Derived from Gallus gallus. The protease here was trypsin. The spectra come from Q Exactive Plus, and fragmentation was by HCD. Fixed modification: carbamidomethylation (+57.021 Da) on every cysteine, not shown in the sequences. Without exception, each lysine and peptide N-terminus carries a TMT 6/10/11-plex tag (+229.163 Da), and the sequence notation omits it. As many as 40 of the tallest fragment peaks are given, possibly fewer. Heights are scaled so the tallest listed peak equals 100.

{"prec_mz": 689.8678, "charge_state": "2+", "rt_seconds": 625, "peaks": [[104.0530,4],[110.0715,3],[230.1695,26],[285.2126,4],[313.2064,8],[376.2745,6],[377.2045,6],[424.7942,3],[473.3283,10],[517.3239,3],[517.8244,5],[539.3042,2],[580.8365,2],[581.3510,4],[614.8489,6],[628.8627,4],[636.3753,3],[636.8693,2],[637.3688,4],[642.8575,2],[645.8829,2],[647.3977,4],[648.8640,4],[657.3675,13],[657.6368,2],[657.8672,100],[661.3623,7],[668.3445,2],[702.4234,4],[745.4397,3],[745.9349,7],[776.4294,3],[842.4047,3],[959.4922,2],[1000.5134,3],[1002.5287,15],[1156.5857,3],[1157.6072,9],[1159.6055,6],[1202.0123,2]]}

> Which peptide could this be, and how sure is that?
M[+15.9949]PEESSPK, secure, 99%

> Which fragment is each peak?
y1 (376.2745), y2 (473.3283), y4 (647.3977), y5 (776.4294), y7 (1002.5287), b1 (377.2045), b3-CH4SO (539.3042), b4-CH4SO (668.3445), b6-CH4SO (842.4047), p-CH4SO++ (657.8672), immonium M (104.0530), cleaved tag (230.1695)

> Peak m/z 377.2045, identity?
Ion: b1. m/z: 377.2045. Corresponds to the first residue (M), charge 1+.

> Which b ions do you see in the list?
b1.

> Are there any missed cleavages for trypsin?
The peptide contains none.

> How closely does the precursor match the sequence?
By calculation the m/z is 689.8681, which means an error of -0.4 ppm.